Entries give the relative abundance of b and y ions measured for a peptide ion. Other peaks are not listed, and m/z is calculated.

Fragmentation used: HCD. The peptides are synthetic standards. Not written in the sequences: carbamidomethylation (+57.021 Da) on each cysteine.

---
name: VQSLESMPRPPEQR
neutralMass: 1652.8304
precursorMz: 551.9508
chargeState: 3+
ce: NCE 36
peaks:
  713.8590: 100  # y(12) 2+
  549.2797: 28  # y(9) 2+
  303.1775: 27  # y(2)
  613.8010: 19  # y(10) 2+
  626.3256: 17  # y(5)
  670.3430: 14  # y(11) 2+
  228.1343: 13  # b(2)
  777.8883: 13  # y(13) 2+
  175.1190: 11  # y(1)
  440.2434: 10  # y(7) 2+
  315.1663: 4  # b(3)
  505.7636: 3  # y(8) 2+
  1097.5520: 2  # y(9)
  529.2729: 1  # y(4)

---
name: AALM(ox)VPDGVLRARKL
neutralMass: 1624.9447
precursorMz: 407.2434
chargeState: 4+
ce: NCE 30
peaks:
  562.8486: 100  # y(10) 2+
  456.8087: 54  # y(8) 2+
  514.3222: 34  # y(9) 2+
  256.1656: 23  # b(3)
  403.2010: 21  # b(4)
  612.3828: 16  # y(11) 2+
  375.5681: 15  # y(10) 3+
  685.9005: 7  # y(12) 2+
  143.0815: 5  # b(2)
  132.1019: 2  # y(1)
  378.7638: 2  # y(6) 2+
  487.3351: 2  # y(4)
  502.2694: 2  # b(5)
  260.1969: 1  # y(2)
  428.2980: 1  # y(7) 2+

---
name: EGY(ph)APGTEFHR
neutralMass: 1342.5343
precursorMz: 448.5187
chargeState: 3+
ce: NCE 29
peaks:
  422.2090: 100  # y(7) 2+
  459.2463: 50  # y(3)
  588.2889: 37  # y(4)
  746.3580: 36  # y(6)
  175.1190: 27  # y(1)
  312.1779: 22  # y(2)
  689.3365: 22  # y(5)
  457.7276: 14  # y(8) 2+
  843.4108: 13  # y(7)
  230.1268: 10  # y(3) 2+
  373.6826: 9  # y(6) 2+
  345.1719: 8  # y(5) 2+
  501.1381: 6  # b(4)
  187.0713: 5  # b(2)
  156.5926: 4  # y(2) 2+
  430.1010: 4  # b(3)
  655.2123: 3  # b(6)
  294.6481: 2  # y(4) 2+
  579.2424: 2  # y(9) 2+
  607.7532: 1  # y(10) 2+
  756.2600: 1  # b(7)

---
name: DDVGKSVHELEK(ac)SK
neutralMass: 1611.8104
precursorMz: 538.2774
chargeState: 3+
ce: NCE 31
peaks:
  642.3513: 100  # y(11) 2+
  691.8856: 33  # y(12) 2+
  231.0612: 23  # b(2)
  775.4196: 23  # y(6)
  646.3770: 21  # y(5)
  456.7429: 18  # y(7) 2+
  549.7931: 16  # y(9) 2+
  419.7063: 12  # b(8) 2+
  912.4785: 12  # y(7)
  484.2276: 10  # b(9) 2+
  533.2930: 10  # y(4)
  613.8406: 10  # y(10) 2+
  404.2504: 9  # y(3)
  234.1448: 6  # y(2)
  1098.5790: 6  # y(9)
  701.3464: 5  # b(7)
  147.1128: 4  # y(1)
  540.7697: 4  # b(10) 2+
  749.3990: 4  # y(13) 2+
  330.1296: 3  # b(3)
  506.2771: 3  # y(8) 2+
  1011.5469: 3  # y(8)
  602.2780: 2  # b(6)
  690.3437: 2  # b(12) 2+
  838.4053: 2  # b(8)
  605.2910: 1  # b(11) 2+
  1080.5320: 1  # b(10)